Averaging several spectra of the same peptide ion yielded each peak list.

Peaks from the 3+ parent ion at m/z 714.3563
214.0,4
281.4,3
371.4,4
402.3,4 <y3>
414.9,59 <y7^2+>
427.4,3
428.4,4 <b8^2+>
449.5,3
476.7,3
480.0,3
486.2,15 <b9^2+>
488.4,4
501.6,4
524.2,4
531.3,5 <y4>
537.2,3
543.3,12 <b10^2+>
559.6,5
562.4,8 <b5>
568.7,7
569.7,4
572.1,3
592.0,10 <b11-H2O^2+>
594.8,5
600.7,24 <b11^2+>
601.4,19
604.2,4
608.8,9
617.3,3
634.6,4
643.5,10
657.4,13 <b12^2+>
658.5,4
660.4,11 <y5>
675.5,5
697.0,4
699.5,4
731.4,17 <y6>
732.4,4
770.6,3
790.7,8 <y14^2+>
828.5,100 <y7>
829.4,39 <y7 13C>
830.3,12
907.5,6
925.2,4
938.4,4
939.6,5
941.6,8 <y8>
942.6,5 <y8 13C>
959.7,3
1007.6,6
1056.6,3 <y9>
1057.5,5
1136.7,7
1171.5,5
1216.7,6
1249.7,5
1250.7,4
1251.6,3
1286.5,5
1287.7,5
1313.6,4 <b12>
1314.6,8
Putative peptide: KTM[Oxidation]GKPPVDDDIPAEEQVR
Conf.: 99%
Mods: oxidation on M3 | Chemical formula: C90H149N25O33S | Calculated monoisotopic mass: 2140.0470 Da | Order not shown by the fragments: K1-K5, P6-V8, Q17-R19

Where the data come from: In terms of species, the sample is from Escherichia coli. How were the ions fragmented? By HCD. Fragment m/z values are accurate only to about 0.5.